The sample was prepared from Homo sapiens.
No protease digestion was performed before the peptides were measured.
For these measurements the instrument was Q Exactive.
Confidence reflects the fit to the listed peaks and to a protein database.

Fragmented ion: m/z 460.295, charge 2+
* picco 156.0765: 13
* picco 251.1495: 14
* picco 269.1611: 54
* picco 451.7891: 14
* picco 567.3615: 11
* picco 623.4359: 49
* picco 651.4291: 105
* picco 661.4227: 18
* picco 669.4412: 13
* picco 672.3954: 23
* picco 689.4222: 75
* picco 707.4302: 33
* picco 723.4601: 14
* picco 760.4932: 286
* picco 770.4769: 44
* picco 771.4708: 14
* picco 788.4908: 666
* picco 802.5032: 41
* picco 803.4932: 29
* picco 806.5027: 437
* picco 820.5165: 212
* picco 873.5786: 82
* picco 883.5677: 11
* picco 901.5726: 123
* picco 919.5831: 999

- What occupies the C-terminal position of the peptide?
  L/I (leucine or isoleucine).

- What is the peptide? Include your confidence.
  VPRKGLHL, 99%

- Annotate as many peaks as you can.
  {"y(2) +HL": 269.1611, "y(5) +KGL": 567.3615, "y(6) +R": 723.4601, "y(7) +P": 820.5165, "b(6)": 651.4291, "b(7) +H": 788.4908, "y(2)-H2O": 251.1495, "y(7)-NH3": 803.4932, "b(7)-H2O": 770.4769, "a(6)": 623.4359, "a(7)": 760.4932, "prec": 919.5831, "int. PRKGLH": 689.4222}

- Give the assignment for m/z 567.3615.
  The annotation at m/z 567.3615 is y(5), which stands for the last 5 residues (KGLHL), charge 1+.

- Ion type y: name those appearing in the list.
  y2, y5, y6 and y7.